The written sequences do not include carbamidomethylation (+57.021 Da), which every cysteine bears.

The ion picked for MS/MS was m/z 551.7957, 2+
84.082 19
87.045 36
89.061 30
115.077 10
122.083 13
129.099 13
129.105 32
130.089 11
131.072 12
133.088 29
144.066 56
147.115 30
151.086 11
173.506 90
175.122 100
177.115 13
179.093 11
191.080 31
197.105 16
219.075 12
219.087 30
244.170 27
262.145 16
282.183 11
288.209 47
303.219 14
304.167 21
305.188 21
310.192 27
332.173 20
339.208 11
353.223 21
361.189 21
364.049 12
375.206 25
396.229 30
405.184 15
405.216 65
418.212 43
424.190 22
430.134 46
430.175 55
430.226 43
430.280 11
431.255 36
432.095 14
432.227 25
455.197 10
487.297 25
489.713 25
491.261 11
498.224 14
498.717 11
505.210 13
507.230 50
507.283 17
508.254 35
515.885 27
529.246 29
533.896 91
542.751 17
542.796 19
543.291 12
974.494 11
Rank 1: KDEDDKKPK
Posterior probability: 0.90
PTMs: none
Molecular formula: C46H79N13O18
Calculated monoisotopic mass: 1101.5666 Da
Mass error: +9.3 ppm
Explained intensity: 9%
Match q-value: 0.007
Neutral mass: 1101.577 Da
Residues whose order the peaks leave open: E3-K7
Marked peaks: K-NH3 immonium = 84.082 | y(1)-NH3 = 130.089 | y(1) = 147.115 | y(2) = 244.170 | y(7)^2 = 430.226 | precursor-H2O^2 = 542.796 | y(8) = 974.494

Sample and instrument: Species: Saccharomyces cerevisiae. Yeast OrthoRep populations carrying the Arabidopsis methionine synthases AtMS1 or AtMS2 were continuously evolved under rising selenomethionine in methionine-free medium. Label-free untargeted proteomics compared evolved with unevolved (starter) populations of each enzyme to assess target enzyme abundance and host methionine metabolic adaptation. Conditions of this sample: method: nano C18 LC, Orbitrap Fusion DDA, label-free. The proteins underwent trypsin digestion. Acquired with HCD fragmentation.